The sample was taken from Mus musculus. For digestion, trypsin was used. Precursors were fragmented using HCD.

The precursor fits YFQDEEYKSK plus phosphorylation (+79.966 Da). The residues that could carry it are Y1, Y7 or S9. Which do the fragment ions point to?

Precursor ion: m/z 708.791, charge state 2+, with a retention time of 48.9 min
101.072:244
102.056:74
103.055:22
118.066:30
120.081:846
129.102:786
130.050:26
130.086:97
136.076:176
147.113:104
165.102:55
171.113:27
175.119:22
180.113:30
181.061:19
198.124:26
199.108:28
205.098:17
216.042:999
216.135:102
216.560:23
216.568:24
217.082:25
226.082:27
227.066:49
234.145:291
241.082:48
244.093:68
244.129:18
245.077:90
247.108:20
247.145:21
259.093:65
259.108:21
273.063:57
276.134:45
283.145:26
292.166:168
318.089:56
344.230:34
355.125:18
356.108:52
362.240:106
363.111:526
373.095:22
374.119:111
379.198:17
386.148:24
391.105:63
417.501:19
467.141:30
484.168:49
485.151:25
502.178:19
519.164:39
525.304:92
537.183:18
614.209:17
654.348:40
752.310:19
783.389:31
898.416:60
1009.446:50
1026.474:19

The modification resides on Y1; written in full, Y[+79.9663]FQDEEYKSK. The signal assigned to b2 at 391.105, y4 at 525.304 and y7 at 898.416 is compatible with Y1 and not with Y7. Putting the modification on Y1 matches y2 at 234.145, y3 at 362.240 and y4 at 525.304; putting it on S9 does not.

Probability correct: 98%
Peak labels:
* 147.11 = y1
* 234.15 = y2
* 362.24 = y3
* 525.30 = y4
* 654.35 = y5
* 783.39 = y6
* 898.42 = y7
* 1026.47 = y8
* 391.11 = b2
* 519.16 = b3
* 129.10 = y1-H2O
* 130.09 = y1-NH3
* 216.14 = y2-H2O
* 344.23 = y3-H2O
* 1009.45 = y8-NH3
* 373.10 = b2-H2O
* 216.04 = a1
* 363.11 = a2
* 217.08 = internal-DE-CO
* 227.07 = internal-DE-H2O
* 241.08 = internal-EE-H2O
* 244.09 = internal-QD
* 245.08 = internal-DE
* 259.09 = internal-EE
* 276.13 = internal-FQ
* 292.17 = internal-YK
* 356.11 = internal-DEE-H2O
* 374.12 = internal-DEE
* 379.20 = internal-YKS
* 502.18 = internal-QDEE
* 537.18 = internal-DEEY
* 101.07 = imm. Q
* 102.06 = imm. E
* 120.08 = imm. F
* 136.08 = imm. Y